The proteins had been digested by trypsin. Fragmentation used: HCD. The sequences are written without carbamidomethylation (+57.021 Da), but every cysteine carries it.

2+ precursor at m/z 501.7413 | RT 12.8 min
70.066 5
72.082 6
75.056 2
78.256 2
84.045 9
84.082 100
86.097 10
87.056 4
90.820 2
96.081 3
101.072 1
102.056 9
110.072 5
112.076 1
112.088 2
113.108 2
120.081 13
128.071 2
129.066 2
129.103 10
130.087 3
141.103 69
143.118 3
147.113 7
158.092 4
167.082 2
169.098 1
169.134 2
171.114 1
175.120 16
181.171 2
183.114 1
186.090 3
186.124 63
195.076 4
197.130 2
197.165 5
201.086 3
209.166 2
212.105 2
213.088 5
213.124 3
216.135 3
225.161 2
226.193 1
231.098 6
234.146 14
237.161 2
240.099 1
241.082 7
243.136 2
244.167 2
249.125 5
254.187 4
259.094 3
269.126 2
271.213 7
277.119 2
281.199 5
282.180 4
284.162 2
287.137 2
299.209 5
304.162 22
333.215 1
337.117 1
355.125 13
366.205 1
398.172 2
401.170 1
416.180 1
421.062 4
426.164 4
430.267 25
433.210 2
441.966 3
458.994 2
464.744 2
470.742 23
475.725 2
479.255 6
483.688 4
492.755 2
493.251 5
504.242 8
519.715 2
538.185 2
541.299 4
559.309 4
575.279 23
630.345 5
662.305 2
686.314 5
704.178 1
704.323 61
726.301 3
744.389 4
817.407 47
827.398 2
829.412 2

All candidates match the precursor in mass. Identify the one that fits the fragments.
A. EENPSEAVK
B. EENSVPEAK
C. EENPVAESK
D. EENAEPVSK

Final answer: D, EENAEPVSK. Matched b and y ions stand at 4 for A, 4 for B, 5 for C and 8 for D.

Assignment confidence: 99%
Assigned peaks:
84.082 imm(K-NH3)
430.267 y4
234.146 y2
355.125 b3-H2O
129.103 y1-H2O
84.045 imm(E-H2O)
102.056 a1
241.082 b2-H2O
147.113 y1
231.098 a2
72.082 imm(V)
70.066 imm(P)
630.345 y6
541.299 y5-H2O
559.309 y5
426.164 b4-H2O
87.056 imm(N)
744.389 y7
130.087 y1-NH3
259.094 b2
216.135 y2-H2O
333.215 y3